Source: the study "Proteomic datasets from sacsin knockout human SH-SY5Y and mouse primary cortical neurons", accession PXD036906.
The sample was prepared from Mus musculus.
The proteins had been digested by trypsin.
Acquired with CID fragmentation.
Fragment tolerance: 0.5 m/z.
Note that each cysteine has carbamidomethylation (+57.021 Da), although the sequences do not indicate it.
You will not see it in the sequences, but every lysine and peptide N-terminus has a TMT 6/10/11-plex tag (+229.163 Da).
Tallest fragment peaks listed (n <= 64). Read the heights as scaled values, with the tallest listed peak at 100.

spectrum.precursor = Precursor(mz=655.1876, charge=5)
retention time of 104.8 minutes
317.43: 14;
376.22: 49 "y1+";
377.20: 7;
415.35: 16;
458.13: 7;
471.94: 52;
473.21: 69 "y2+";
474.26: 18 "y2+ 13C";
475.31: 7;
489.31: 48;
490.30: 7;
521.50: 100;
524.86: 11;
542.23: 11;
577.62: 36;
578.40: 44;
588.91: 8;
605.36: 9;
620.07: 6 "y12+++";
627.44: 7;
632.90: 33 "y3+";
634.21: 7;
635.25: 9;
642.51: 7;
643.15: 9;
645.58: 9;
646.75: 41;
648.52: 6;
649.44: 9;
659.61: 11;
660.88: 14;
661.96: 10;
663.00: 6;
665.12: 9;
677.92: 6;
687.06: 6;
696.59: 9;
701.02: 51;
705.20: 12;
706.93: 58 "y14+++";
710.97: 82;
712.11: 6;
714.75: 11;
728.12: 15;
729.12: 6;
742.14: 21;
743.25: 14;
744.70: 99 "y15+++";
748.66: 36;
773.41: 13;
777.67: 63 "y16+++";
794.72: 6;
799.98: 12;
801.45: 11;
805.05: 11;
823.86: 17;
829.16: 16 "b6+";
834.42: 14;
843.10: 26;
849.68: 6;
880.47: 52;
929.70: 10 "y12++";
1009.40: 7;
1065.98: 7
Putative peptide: FLPGQGLVLYPQIGDKLDIICPK
Posterior probability: 99%
Mods: only the fixed ones
Elemental formula: C145[13C]12H254N31[15N]3O38S
Calculated mass: 3270.9023 Da
Share of listed intensity explained: 30%
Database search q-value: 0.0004
Protein: Ephrin-B2 (Efnb2, P52800)
Observed mass: 3270.902 Da
Stretches of unproven order: F1-G6, Y10-P11, Q12-I20